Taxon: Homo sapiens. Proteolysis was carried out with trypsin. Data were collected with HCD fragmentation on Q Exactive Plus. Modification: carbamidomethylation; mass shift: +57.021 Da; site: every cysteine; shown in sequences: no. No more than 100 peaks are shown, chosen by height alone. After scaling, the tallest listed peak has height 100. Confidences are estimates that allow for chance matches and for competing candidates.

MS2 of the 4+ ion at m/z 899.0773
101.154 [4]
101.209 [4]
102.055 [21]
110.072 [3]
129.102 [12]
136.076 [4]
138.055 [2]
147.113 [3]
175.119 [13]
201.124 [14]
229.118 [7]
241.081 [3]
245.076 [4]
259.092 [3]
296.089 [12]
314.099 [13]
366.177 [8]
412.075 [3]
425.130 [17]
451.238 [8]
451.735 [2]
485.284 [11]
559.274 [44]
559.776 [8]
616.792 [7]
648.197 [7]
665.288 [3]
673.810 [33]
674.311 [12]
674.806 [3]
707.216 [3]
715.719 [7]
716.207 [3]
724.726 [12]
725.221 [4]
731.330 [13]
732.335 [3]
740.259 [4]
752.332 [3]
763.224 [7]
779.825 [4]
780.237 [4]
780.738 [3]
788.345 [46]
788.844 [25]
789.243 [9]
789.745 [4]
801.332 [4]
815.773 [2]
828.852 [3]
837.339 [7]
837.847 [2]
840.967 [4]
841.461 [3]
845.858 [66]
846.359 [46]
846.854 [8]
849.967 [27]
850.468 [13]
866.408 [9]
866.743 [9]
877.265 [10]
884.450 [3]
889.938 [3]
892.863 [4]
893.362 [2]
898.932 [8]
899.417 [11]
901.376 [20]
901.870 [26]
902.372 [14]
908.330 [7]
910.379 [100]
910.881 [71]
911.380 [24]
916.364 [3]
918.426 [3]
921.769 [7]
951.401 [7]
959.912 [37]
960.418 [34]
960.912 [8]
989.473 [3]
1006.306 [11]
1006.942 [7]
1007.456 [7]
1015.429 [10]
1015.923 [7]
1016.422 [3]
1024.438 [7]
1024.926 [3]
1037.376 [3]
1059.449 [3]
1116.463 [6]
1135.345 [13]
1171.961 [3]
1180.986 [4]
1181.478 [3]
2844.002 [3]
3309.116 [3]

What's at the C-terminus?
Arginine [R].

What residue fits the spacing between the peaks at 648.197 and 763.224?
The step is 115.027; aspartate (D) has residue mass 115.027 and matches it.

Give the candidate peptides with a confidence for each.
DLHS(ph)DDNEEES(ph)DEVEDNDNDSEMERPVNR - very strong

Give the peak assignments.
y1 = 175.12, y4 = 485.28, y7 2+ = 451.24, y9 2+ = 559.27, y10 2+ = 616.79, y11 2+ = 673.81, y12 2+ = 731.33, y13 2+ = 788.35, y14 2+ = 845.86, y15 2+ = 910.38, y16 2+ = 959.91, y17 2+ = 1024.44, b2 = 229.12, b3 = 366.18, b5 = 648.20, b6 = 763.22, b7 = 877.27, b8 = 1006.31, b9 = 1135.35, b11 2+ = 716.21, y7-NH3 = 884.45, y11-NH3 2+ = 665.29, y13-NH3 2+ = 779.83, y14-NH3 2+ = 837.34, y15-H2O 2+ = 901.38, y15-NH3 2+ = 901.87, y16-NH3 2+ = 951.40, y17-H2O 2+ = 1015.43, y19-H3PO4 2+ = 1116.46, y20-H3PO4 2+ = 1180.99, b8-H3PO4 = 908.33, b9-H3PO4 = 1037.38, b12-H3PO4 2+ = 724.73, b13-H3PO4 2+ = 789.24, a2 = 201.12, int. EE-H2O = 241.08, int. DE = 245.08, int. EE = 259.09, int. ES(ph)D = 412.08, immonium E = 102.06, immonium H = 110.07, y9 2+ isotope = 559.78, y11 2+ isotope = 674.31, y13 2+ isotope = 788.84, b13-H3PO4 2+ isotope = 789.75, y14-NH3 2+ isotope = 837.85, y14 2+ isotope = 846.36, y14 2+ 2nd isotope = 846.85, y15-NH3 2+ isotope = 902.37, y15 2+ isotope = 910.88, y15 2+ 2nd isotope = 911.38, y16 2+ isotope = 960.42, y16 2+ 2nd isotope = 960.91, y17-H2O 2+ isotope = 1015.92, y17-H2O 2+ 2nd isotope = 1016.42, y20-H3PO4 2+ isotope = 1181.48

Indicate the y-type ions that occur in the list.
y1, y4, y7, y9, y10, y11, y12, y13, y14, y15, y16 and y17.

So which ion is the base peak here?
The peak at m/z 910.379 is y15 2+: the last 15 residues (EDNDNDSEMERPVNR), charge 2+.

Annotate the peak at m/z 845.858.
The peak at m/z 845.858 is assigned to y14 2+, which represents the last 14 residues (DNDNDSEMERPVNR), charge 2+.